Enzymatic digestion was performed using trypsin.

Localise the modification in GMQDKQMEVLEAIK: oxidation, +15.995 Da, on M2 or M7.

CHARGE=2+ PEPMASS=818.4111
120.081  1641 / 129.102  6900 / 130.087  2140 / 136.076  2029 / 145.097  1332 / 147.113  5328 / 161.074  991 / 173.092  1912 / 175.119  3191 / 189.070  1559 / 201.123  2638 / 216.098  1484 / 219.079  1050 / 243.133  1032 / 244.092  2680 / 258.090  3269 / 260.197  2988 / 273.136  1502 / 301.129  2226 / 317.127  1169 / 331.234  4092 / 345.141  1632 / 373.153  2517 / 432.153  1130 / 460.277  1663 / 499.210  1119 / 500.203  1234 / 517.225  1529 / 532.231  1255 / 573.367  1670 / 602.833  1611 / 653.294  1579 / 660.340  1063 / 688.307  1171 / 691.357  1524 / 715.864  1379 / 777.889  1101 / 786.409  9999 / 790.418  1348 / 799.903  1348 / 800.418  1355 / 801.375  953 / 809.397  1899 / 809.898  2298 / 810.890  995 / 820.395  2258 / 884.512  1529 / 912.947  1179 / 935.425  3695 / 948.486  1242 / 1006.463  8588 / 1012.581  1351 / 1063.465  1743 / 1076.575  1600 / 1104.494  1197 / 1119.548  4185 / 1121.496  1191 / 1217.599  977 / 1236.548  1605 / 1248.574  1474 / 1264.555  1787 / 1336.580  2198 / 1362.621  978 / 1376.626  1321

The observation of b2 at 189.070, y10++ at 602.833 and y9 at 1076.575 is consistent with M7 and inconsistent with M2. Result: site M7, GMQDKQM(ox)EVLEAIK.

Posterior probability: 99%
Annotation:
129.102 → y1-H2O
130.087 → y1-NH3
147.113 → y1
161.074 → a2
189.070 → b2
260.197 → y2
317.127 → b3
331.234 → y3
432.153 → b4
460.277 → y4
532.231 → b9++
573.367 → y5
602.833 → y10++
653.294 → b11++
660.340 → y11++
688.307 → b6
715.864 → y12-NH3++
786.409 → prec-CH4SO++
809.397 → prec-H2O++
809.898 → prec-NH3++
884.512 → y8-CH4SO
1063.465 → b9
1076.575 → y9
1376.626 → b12